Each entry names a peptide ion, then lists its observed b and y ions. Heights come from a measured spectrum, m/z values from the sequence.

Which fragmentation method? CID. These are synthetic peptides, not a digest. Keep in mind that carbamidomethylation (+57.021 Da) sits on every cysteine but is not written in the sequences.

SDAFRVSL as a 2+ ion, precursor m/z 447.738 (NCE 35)
m/z 132.10, i 8, id y1
m/z 203.07, i 47, id b2
m/z 219.13, i 28, id y2
m/z 274.10, i 25, id b3
m/z 318.20, i 11, id y3
m/z 338.67, i 1, id b6++
m/z 346.71, i 22, id y6++
m/z 382.19, i 36, id b7++
m/z 404.22, i 7, id y7++
m/z 421.17, i 15, id b4
m/z 474.30, i 37, id y4
m/z 577.27, i 18, id b5
m/z 621.37, i 55, id y5
m/z 676.34, i 38, id b6
m/z 692.41, i 100, id y6
m/z 763.37, i 35, id b7
m/z 807.44, i 2, id y7

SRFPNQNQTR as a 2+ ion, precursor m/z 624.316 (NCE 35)
m/z 244.14, i 36, id b2
m/z 276.17, i 6, id y2
m/z 301.66, i 1, id b5++
m/z 323.67, i 1, id y5++
m/z 391.21, i 19, id b3
m/z 404.23, i 3, id y3
m/z 429.21, i 23, id y7++
m/z 488.26, i 9, id b4
m/z 502.75, i 28, id y8++
m/z 518.27, i 13, id y4
m/z 537.26, i 2, id b9++
m/z 580.80, i 9, id y9++
m/z 602.30, i 55, id b5
m/z 646.33, i 11, id y5
m/z 730.36, i 18, id b6
m/z 760.37, i 8, id y6
m/z 844.41, i 31, id b7
m/z 857.42, i 100, id y7
m/z 972.46, i 11, id b8
m/z 1004.49, i 47, id y8
m/z 1073.51, i 11, id b9

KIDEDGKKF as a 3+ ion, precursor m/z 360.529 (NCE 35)
m/z 166.09, i 2, id y1
m/z 240.15, i 100, id y4++
m/z 294.18, i 1, id y2
m/z 297.67, i 16, id y5++
m/z 419.70, i 10, id y7++
m/z 457.75, i 2, id b8++
m/z 476.24, i 30, id y8++
m/z 479.30, i 1, id y4
m/z 486.26, i 2, id b4
m/z 601.28, i 16, id b5

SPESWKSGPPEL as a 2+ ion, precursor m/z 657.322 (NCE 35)
m/z 185.09, i 1, id b2
m/z 261.14, i 2, id y2
m/z 314.13, i 24, id b3
m/z 358.20, i 24, id y3
m/z 401.17, i 21, id b4
m/z 401.69, i 3, id b7++
m/z 455.25, i 100, id y4
m/z 500.76, i 3, id y9++
m/z 512.27, i 19, id y5
m/z 527.25, i 9, id b10++
m/z 565.28, i 10, id y10++
m/z 587.25, i 30, id b5
m/z 591.77, i 98, id b11++
m/z 599.30, i 39, id y6
m/z 613.81, i 42, id y11++
m/z 715.34, i 35, id b6
m/z 727.40, i 77, id y7
m/z 802.37, i 15, id b7
m/z 859.39, i 60, id b8
m/z 913.48, i 62, id y8
m/z 956.45, i 19, id b9
m/z 1000.51, i 66, id y9
m/z 1053.50, i 4, id b10
m/z 1129.55, i 24, id y10
m/z 1182.54, i 4, id b11

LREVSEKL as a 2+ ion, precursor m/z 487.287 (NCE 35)
m/z 260.20, i 11, id y2
m/z 270.19, i 2, id b2
m/z 357.69, i 1, id b6++
m/z 389.24, i 2, id y3
m/z 399.24, i 11, id b3
m/z 421.74, i 13, id b7++
m/z 430.75, i 63, id y7++
m/z 476.27, i 3, id y4
m/z 498.30, i 15, id b4
m/z 575.34, i 4, id y5
m/z 585.34, i 22, id b5
m/z 714.38, i 100, id b6
m/z 842.47, i 15, id b7
m/z 860.48, i 1, id y7

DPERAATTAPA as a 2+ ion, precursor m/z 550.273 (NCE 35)
m/z 187.11, i 30, id y2
m/z 258.14, i 6, id y3
m/z 359.19, i 1, id y4
m/z 457.22, i 13, id b9++
m/z 460.24, i 8, id y5
m/z 492.76, i 1, id y10++
m/z 498.23, i 1, id b4
m/z 505.75, i 9, id b10++
m/z 531.28, i 2, id y6
m/z 569.27, i 1, id b5
m/z 640.30, i 11, id b6
m/z 741.35, i 6, id b7
m/z 842.40, i 13, id b8
m/z 913.44, i 100, id b9

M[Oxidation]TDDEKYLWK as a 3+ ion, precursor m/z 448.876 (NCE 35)
m/z 147.11, i 6, id y1
m/z 223.64, i 2, id y3++
m/z 249.09, i 5, id b2
m/z 305.17, i 8, id y4++
m/z 333.19, i 9, id y2
m/z 364.12, i 3, id b3
m/z 369.22, i 6, id y5++
m/z 433.74, i 100, id y6++
m/z 479.14, i 31, id b4
m/z 491.26, i 9, id y7++
m/z 506.72, i 2, id b8++
m/z 548.77, i 27, id y8++
m/z 599.76, i 27, id b9++
m/z 608.19, i 9, id b5
m/z 609.34, i 19, id y4

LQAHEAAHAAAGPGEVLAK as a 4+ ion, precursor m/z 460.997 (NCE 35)
m/z 147.11, i 2, id y1
m/z 215.65, i 4, id y4++
m/z 218.15, i 8, id y2
m/z 242.15, i 3, id b2
m/z 280.18, i 1, id y5++
m/z 310.49, i 2, id b9+++
m/z 331.23, i 29, id y3
m/z 334.17, i 8, id b10+++
m/z 357.21, i 46, id y7++
m/z 357.85, i 6, id b11+++
m/z 376.86, i 21, id b12+++
m/z 385.72, i 11, id y8++
m/z 409.21, i 2, id b13+++
m/z 421.24, i 3, id y9++
m/z 428.21, i 14, id b14+++
m/z 429.71, i 3, id b8++
m/z 430.30, i 29, id y4
m/z 450.25, i 1, id b4
m/z 465.23, i 1, id b9++
m/z 471.23, i 13, id b15+++
m/z 492.28, i 1, id y11++
m/z 500.75, i 8, id b10++
m/z 504.25, i 7, id b16+++
m/z 533.95, i 25, id y17+++
m/z 536.27, i 14, id b11++
m/z 541.95, i 5, id b17+++
m/z 559.34, i 14, id y5
m/z 560.81, i 5, id y12++
m/z 564.78, i 100, id b12++
m/z 565.63, i 88, id b18+++
m/z 576.63, i 5, id y18+++
m/z 579.29, i 1, id b5
m/z 596.33, i 1, id y13++
m/z 613.31, i 3, id b13++
m/z 616.37, i 28, id y6
m/z 641.82, i 42, id b14++
m/z 706.34, i 38, id b15++
m/z 713.42, i 6, id y7
m/z 721.36, i 1, id b7
m/z 755.87, i 13, id b16++
m/z 770.44, i 2, id y8
m/z 841.48, i 2, id y9

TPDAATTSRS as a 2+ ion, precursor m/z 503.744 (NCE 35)
m/z 199.11, i 13, id b2
m/z 262.15, i 2, id y2
m/z 314.13, i 21, id b3
m/z 349.18, i 14, id y3
m/z 385.17, i 28, id b4
m/z 404.69, i 5, id y8++
m/z 450.23, i 33, id y4
m/z 451.22, i 58, id b9++
m/z 453.22, i 100, id y9++
m/z 456.21, i 39, id b5
m/z 551.28, i 85, id y5
m/z 557.26, i 7, id b6
m/z 622.32, i 80, id y6
m/z 658.30, i 4, id b7
m/z 693.35, i 32, id y7
m/z 808.38, i 51, id y8
m/z 901.44, i 1, id b9
m/z 905.43, i 4, id y9

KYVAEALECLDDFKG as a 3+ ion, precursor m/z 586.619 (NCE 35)
m/z 204.13, i 12, id y2
m/z 331.68, i 3, id b6++
m/z 347.67, i 5, id y6++
m/z 351.20, i 25, id y3
m/z 388.22, i 23, id b7++
m/z 391.23, i 10, id b3
m/z 427.69, i 25, id y7++
m/z 452.74, i 43, id b8++
m/z 462.27, i 8, id b4
m/z 466.23, i 20, id y4
m/z 492.21, i 30, id y8++
m/z 532.76, i 47, id b9++
m/z 548.75, i 18, id y9++
m/z 581.26, i 12, id y5
m/z 591.31, i 12, id b5
m/z 646.81, i 30, id b11++
m/z 662.35, i 45, id b6
m/z 684.31, i 5, id y12++
m/z 694.34, i 35, id y6
m/z 704.33, i 28, id b12++
m/z 775.43, i 40, id b7
m/z 777.86, i 100, id b13++
m/z 841.91, i 45, id b14++
m/z 854.37, i 40, id y7
m/z 904.48, i 23, id b8
m/z 983.41, i 18, id y8
m/z 1064.51, i 8, id b9

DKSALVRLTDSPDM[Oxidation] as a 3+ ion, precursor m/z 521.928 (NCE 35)
m/z 166.05, i 9, id y1
m/z 244.13, i 2, id b2
m/z 281.08, i 6, id y2
m/z 378.13, i 31, id y3
m/z 385.73, i 8, id b7++
m/z 402.20, i 1, id b4
m/z 442.27, i 4, id b8++
m/z 465.16, i 14, id y4
m/z 475.72, i 1, id y8++
m/z 492.80, i 12, id b9++
m/z 515.28, i 2, id b5
m/z 550.31, i 16, id b10++
m/z 580.19, i 7, id y5
m/z 581.79, i 2, id y10++
m/z 593.82, i 100, id b11++
m/z 617.31, i 1, id y11++
m/z 642.35, i 19, id b12++
m/z 660.83, i 4, id y12++
m/z 681.24, i 3, id y6
m/z 699.86, i 98, id b13++
m/z 794.32, i 2, id y7

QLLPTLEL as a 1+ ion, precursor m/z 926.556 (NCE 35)
m/z 355.23, i 2, id b3
m/z 553.33, i 10, id b5
m/z 572.33, i 100, id y5
m/z 666.42, i 55, id b6
m/z 685.41, i 16, id y6
m/z 795.46, i 71, id b7
m/z 798.50, i 6, id y7